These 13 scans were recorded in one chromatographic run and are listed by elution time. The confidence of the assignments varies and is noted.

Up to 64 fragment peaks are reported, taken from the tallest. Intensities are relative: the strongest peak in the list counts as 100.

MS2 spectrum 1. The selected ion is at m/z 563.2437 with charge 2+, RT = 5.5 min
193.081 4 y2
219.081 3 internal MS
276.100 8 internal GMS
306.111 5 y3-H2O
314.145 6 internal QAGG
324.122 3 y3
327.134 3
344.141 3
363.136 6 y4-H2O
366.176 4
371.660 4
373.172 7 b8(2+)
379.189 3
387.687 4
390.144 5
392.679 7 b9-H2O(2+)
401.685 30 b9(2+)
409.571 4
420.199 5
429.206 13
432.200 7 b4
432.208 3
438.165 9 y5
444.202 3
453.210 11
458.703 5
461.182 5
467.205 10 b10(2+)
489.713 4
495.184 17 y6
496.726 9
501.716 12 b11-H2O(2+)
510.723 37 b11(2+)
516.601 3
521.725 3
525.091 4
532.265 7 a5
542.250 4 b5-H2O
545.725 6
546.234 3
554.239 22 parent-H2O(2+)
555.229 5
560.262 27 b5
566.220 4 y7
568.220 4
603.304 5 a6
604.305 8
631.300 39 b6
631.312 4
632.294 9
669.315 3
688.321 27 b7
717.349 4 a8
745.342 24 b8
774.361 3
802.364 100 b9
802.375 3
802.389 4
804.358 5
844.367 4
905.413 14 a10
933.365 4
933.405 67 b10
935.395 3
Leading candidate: MRGSQAGGGMSS
Certainty: 0.99
Competing matches: none

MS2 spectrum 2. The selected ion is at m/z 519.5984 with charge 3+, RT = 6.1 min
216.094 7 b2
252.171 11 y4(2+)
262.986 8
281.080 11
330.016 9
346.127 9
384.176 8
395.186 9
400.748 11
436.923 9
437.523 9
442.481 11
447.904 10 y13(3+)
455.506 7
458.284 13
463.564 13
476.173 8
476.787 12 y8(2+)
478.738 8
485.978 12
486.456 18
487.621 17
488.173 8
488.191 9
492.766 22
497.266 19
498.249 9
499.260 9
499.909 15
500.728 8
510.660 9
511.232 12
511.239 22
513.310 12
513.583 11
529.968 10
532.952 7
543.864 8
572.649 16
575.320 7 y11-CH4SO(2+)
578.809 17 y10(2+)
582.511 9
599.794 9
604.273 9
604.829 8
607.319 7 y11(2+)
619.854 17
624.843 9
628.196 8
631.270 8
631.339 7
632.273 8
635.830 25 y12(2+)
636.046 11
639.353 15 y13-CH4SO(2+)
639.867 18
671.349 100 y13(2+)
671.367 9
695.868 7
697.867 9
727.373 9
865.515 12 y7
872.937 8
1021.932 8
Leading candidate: SQAGGGM[+15.9949]SSFKTRVK
Certainty: 0.99
Competing matches: none

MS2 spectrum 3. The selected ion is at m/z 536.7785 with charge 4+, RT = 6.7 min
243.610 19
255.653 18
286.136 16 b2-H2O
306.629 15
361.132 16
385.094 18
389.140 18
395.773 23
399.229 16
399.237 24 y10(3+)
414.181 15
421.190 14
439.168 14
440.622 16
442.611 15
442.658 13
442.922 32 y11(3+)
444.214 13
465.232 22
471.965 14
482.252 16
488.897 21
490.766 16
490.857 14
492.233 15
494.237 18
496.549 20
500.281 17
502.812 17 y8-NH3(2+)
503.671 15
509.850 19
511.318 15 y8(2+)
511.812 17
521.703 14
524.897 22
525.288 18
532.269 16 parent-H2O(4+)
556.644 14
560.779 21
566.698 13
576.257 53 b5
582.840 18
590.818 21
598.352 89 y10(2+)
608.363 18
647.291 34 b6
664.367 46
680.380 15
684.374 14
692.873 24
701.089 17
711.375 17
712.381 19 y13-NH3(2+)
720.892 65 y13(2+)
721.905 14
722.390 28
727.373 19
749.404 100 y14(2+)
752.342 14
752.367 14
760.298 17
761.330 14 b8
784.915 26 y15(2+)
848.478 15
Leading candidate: M[+15.9949]RGSQAGGGMSSFKTRVKSR
Certainty: 0.90
Competing matches: none

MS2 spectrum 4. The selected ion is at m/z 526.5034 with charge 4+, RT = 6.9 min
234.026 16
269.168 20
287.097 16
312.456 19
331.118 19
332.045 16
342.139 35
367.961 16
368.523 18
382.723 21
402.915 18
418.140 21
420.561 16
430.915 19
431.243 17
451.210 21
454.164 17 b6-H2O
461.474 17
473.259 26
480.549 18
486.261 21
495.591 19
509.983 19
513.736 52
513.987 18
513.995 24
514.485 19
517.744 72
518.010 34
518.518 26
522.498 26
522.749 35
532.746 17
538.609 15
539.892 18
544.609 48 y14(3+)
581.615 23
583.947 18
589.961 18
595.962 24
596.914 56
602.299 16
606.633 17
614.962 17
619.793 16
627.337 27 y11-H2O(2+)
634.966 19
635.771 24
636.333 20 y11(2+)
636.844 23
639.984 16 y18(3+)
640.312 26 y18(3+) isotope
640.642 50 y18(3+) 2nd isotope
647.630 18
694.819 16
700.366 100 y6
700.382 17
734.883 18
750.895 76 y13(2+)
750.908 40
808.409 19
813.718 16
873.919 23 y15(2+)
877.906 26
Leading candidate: GQGGGDMTQTRVSQEHTSVK
Certainty: 0.90
Competing matches: none

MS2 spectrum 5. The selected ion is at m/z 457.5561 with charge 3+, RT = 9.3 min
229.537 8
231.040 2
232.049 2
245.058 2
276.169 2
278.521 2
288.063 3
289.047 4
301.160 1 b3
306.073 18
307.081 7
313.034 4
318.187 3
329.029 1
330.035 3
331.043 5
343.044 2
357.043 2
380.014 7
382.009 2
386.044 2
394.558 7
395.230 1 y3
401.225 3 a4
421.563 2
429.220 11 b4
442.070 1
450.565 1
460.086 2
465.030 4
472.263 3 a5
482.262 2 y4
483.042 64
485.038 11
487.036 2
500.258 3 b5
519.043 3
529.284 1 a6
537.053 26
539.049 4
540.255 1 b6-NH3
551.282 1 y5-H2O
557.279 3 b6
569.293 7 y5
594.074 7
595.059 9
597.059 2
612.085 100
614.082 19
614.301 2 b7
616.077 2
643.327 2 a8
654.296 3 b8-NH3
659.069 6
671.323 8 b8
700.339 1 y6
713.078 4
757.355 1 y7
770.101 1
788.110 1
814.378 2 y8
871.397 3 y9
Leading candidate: RGSQAGGGMSSFKT
Certainty: 0.90
Competing matches: none

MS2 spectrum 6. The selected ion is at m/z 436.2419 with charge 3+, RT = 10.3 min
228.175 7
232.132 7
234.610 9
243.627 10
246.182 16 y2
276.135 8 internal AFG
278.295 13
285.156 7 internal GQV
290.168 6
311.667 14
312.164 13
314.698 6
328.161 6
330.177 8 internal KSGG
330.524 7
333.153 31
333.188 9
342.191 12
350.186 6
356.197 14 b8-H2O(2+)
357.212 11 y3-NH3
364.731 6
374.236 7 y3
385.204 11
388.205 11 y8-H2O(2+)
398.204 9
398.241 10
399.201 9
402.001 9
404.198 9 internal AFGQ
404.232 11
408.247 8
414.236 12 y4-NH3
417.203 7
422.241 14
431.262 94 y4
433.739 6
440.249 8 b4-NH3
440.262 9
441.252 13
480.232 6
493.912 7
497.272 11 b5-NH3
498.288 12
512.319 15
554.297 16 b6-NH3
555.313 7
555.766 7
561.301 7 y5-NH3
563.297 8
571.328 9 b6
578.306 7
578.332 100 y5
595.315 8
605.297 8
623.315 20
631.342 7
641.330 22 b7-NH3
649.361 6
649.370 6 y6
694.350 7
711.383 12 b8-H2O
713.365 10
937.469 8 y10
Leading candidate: QLKSGGSAFGQVK
Certainty: 0.99
Competing matches: none

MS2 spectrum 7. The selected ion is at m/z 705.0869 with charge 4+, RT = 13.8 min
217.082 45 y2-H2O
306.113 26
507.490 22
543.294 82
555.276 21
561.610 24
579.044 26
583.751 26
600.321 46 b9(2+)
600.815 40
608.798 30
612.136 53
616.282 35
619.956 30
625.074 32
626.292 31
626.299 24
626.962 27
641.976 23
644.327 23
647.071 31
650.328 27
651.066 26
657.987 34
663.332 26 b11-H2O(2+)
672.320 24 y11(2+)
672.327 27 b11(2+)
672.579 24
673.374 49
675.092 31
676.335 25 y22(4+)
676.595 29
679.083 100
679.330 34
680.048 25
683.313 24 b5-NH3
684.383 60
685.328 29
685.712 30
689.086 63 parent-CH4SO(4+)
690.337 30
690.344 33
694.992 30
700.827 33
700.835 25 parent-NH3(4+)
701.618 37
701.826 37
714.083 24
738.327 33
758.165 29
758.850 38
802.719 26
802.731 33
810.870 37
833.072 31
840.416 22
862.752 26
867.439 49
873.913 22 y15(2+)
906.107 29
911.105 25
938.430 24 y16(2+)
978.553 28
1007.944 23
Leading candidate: DWRKNIEEKSGMEGRKKM[+15.9949]FESES
Certainty: 0.50
Competing matches: DWRKNIEEKSGM[+15.9949]EGRKKMFESES 0.05

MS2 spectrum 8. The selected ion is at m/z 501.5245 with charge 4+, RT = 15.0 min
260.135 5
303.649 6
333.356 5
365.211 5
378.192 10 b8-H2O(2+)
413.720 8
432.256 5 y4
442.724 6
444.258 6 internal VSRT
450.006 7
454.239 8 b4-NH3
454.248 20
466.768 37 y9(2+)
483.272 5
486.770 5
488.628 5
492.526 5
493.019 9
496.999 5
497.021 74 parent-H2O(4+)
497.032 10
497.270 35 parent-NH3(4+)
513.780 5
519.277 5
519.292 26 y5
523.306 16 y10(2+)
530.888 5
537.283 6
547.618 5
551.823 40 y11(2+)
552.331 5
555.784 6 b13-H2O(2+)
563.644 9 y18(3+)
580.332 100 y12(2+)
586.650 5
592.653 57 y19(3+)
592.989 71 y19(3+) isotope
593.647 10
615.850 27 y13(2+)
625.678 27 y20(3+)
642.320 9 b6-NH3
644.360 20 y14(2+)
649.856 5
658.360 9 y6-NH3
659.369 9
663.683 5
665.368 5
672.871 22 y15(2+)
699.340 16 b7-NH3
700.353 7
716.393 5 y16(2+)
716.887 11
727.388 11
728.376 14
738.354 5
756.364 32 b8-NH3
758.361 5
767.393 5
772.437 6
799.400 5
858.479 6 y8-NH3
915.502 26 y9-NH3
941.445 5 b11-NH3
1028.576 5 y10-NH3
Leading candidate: QVSRTSGGAGGLGSLRSSRLG
Certainty: 0.99
Competing matches: none

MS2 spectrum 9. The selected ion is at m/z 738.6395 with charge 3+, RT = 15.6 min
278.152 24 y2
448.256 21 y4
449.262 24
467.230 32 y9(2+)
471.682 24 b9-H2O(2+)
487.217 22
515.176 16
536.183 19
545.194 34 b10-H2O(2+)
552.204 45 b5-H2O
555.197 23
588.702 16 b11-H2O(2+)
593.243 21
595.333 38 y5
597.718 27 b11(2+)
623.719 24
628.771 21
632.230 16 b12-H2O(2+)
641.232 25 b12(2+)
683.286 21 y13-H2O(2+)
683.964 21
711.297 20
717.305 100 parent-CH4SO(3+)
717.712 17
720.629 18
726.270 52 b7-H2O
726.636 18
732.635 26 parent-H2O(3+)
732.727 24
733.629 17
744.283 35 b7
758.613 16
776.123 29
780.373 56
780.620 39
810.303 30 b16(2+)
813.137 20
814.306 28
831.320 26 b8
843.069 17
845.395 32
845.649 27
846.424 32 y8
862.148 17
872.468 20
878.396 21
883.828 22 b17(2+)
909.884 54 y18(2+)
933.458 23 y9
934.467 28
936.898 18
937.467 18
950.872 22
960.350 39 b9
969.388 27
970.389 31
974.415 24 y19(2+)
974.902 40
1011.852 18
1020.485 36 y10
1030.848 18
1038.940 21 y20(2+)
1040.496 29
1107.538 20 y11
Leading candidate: HEESSSSSEM[+15.9949]SSSGGHFGLKM
Certainty: 0.99
Competing matches: none

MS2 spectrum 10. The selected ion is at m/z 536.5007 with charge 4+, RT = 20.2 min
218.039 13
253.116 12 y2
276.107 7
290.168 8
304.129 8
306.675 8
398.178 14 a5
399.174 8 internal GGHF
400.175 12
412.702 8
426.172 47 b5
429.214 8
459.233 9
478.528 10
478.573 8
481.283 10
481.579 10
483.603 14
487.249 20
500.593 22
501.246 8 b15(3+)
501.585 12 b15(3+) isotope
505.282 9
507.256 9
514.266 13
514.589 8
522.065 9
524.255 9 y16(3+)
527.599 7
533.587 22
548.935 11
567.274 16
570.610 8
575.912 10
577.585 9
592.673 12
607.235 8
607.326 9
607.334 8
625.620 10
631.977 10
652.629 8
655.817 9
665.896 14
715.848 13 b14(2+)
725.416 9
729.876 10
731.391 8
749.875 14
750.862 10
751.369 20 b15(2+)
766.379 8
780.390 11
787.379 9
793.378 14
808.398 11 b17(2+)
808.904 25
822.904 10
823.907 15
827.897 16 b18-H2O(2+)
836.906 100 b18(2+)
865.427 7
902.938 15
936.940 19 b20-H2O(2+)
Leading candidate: SSGGHFGLKMRGSQAGGGMSSF
Certainty: 0.90
Competing matches: none

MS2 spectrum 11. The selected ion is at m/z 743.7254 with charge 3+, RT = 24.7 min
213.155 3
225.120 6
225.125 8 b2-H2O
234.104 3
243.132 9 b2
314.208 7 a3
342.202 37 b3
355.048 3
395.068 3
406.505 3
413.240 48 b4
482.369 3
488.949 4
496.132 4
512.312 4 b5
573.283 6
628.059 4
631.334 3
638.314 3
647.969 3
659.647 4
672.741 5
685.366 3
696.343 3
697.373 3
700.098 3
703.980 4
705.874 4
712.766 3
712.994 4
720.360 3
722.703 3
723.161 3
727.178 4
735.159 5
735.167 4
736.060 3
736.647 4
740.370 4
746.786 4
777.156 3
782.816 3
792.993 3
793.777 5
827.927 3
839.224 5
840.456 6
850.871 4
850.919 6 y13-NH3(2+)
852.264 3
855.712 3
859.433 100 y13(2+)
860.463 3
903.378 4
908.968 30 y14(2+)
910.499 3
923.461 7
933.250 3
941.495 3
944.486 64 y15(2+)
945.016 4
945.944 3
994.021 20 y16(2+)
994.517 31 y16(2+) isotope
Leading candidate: [+42.0106]-SLVAVPFYQKRHKHFDQS
Certainty: 0.90
Competing matches: none

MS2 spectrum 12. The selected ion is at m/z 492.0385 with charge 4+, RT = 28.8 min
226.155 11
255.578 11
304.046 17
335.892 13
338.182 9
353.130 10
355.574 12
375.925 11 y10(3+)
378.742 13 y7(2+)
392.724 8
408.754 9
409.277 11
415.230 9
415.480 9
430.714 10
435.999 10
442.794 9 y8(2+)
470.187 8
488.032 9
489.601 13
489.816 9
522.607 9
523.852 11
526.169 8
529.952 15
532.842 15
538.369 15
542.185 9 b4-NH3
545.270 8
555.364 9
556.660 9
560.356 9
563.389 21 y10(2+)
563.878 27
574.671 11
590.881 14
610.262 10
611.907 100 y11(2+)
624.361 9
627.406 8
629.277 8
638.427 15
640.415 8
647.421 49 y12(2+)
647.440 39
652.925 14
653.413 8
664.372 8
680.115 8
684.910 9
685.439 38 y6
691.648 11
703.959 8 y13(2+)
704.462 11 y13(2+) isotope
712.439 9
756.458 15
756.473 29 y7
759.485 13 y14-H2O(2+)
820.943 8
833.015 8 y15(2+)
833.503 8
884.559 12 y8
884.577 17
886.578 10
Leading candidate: WNEEIAPKIKAGQRVLI
Certainty: 0.99
Competing matches: none

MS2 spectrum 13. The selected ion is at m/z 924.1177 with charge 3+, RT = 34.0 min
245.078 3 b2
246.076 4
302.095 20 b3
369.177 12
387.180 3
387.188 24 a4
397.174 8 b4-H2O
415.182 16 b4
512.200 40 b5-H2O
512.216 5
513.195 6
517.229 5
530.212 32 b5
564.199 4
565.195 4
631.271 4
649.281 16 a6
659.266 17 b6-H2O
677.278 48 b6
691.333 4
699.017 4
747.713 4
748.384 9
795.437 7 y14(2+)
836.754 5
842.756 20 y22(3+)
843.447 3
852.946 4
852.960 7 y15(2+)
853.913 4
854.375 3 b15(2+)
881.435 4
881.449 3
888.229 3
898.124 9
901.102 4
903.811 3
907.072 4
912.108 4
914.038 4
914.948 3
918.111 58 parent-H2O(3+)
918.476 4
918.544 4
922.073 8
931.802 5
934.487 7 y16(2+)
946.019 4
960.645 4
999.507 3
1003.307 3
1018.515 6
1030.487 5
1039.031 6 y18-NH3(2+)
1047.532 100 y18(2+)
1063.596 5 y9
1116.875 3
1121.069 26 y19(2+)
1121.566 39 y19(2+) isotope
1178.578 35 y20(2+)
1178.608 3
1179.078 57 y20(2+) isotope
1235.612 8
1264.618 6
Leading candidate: EDGLDFPEYDGVDRVINVNAKNYK
Certainty: 0.90
Competing matches: none

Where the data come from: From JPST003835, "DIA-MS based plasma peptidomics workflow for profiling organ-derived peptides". The sample originates from Mus musculus. Conditions of this sample: material: muscle; extract: endogenous peptide extract. Protease digestion: not performed. The mass spectrometer used for acquisition was timsTOF HT.